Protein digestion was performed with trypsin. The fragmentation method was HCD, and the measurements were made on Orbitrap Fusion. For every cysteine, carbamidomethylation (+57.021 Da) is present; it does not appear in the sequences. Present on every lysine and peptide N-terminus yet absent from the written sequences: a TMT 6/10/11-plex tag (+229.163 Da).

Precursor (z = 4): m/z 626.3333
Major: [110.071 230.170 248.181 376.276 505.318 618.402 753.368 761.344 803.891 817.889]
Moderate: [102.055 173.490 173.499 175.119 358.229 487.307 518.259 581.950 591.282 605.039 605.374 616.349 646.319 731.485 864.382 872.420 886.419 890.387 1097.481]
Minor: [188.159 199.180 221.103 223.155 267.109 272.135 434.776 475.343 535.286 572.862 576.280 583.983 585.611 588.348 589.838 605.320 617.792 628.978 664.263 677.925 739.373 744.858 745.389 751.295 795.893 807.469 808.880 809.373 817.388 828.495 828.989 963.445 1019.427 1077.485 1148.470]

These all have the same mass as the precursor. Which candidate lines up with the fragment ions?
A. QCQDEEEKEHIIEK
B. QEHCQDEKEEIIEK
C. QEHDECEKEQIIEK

The answer is A. The b and y ion matches total 18 for A, 8 for B and 8 for C.

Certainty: secure
Labelled peaks: 376.28 -> y1 | 505.32 -> y2 | 618.40 -> y3 | 731.49 -> y4 | 434.78 -> y5(2+) | 677.93 -> y7(2+) | 358.23 -> b1 | 518.26 -> b2 | 646.32 -> b3 | 761.34 -> b4 | 890.39 -> b5 | 1019.43 -> b6 | 1148.47 -> b7 | 753.37 -> b8(2+) | 817.89 -> b9(2+) | 886.42 -> b10(2+) | 591.28 -> b10(3+) | 628.98 -> b11(3+) | 487.31 -> y2-H2O | 744.86 -> b8-NH3(2+) | 808.88 -> b9-H2O(2+) | 809.37 -> b9-NH3(2+) | 267.11 -> int. EH | 616.35 -> int. EEK | 745.39 -> int. EEEK | 102.06 -> immonium E | 110.07 -> immonium H | 230.17 -> whole tag